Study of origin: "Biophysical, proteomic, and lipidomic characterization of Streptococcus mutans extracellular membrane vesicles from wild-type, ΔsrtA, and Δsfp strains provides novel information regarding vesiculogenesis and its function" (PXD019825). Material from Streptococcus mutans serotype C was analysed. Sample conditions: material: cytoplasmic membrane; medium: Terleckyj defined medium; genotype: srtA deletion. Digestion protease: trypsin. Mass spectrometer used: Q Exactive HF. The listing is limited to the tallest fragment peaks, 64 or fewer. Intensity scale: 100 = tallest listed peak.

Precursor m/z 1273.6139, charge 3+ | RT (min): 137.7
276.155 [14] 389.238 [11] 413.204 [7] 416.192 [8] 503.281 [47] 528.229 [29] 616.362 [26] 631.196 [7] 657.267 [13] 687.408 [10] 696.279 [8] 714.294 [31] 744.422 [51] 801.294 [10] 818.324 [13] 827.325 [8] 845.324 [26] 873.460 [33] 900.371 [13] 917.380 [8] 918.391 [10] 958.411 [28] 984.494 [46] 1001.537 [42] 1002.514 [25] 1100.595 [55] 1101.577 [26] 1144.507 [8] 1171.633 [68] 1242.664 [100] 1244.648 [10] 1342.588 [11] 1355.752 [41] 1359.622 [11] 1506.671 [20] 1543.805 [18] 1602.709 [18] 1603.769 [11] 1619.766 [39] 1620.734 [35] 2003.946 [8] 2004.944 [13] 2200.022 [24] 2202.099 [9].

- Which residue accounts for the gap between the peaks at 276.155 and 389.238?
  The gap amounts to 113.083; the matching residue is leucine or isoleucine (L/I) at residue mass 113.084.

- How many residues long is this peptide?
  Residue count: 38.

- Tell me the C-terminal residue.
  Lysine, written K.

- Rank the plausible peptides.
  GGVMAC[Carbamidomethyl]NQVGGLSGAFIPVSEDEGMIAAVQEGALNLEK - 99%

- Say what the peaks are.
  - y2, 276.16
- y3, 389.24
- y4, 503.28
- y5, 616.36
- y6, 687.41
- y7, 744.42
- y8, 873.46
- y9, 1001.54
- y10, 1100.60
- y11, 1171.63
- y12, 1242.66
- y13, 1355.75
- y15, 1543.81
- y19, 2003.95
- b5, 416.19
- b8, 818.32
- b9, 917.38
- b12, 1144.51
- b15, 1359.62
- b16, 1506.67
- b17, 1619.77
- y9-NH3, 984.49
- b8-NH3, 801.29
- b9-NH3, 900.37
- b15-NH3, 1342.59
- b17-NH3, 1602.71
- int(PVSE), 413.20
- int(PVSED), 528.23
- int(PVSEDE), 657.27
- y19 M+1, 2004.94

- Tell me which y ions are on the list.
  y2, y3, y4, y5, y6, y7, y8, y9, y10, y11, y12, y13, y15 and y19.

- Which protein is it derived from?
  UPF0210 protein SMU_73 (SMU_73, Q8DWH7), residues 312 to 349.